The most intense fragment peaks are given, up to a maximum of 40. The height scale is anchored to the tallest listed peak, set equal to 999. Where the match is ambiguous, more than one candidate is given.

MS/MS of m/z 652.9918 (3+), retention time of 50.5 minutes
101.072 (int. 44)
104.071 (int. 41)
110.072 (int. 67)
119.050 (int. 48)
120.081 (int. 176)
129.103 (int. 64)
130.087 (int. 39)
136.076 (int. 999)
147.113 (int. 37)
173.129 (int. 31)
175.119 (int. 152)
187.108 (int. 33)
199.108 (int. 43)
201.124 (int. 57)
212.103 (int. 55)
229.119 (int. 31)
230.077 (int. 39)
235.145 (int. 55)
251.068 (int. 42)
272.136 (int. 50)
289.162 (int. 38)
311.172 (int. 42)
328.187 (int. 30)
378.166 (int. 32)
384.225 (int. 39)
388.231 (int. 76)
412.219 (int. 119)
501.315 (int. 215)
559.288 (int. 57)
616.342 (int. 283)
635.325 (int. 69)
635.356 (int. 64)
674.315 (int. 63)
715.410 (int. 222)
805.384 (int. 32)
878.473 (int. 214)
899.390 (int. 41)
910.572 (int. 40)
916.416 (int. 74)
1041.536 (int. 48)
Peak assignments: y1 = 175.119; y2 = 289.162; y3 = 388.231; y4 = 501.315; y5 = 616.342; y6 = 715.410; y7 = 878.473; y8 = 1041.536; b2 = 199.108; b4 = 412.219; b5 = 559.288; b6 = 674.315; b8 = 916.416; y2-17 = 272.136; b8-17 = 899.390; a4 = 384.225; int. DL-28 = 201.124; int. PN = 212.103; int. DL = 229.119; int. DN = 230.077; int. PNV = 311.172; int. VDL = 328.187; int. YVD = 378.166; Q immonium = 101.072; F immonium = 120.081; Y immonium = 136.076
Putative IDs:
  TPNVFDNQYYVDLVNR (almost certain, 99%)
Mods: none
Precursor error: +8.1 ppm
Cleavages seen: 12 of 15
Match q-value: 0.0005
Measured neutral mass: 1955.954 Da
Stretches of unproven order: T1-P2, N3-V4, N7-Q8

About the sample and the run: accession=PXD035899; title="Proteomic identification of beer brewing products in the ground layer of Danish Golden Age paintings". The sample: material: painting ground layer (canvas). The digesting enzyme was trypsin. Recorded with HCD fragmentation (instrument: Q Exactive HF).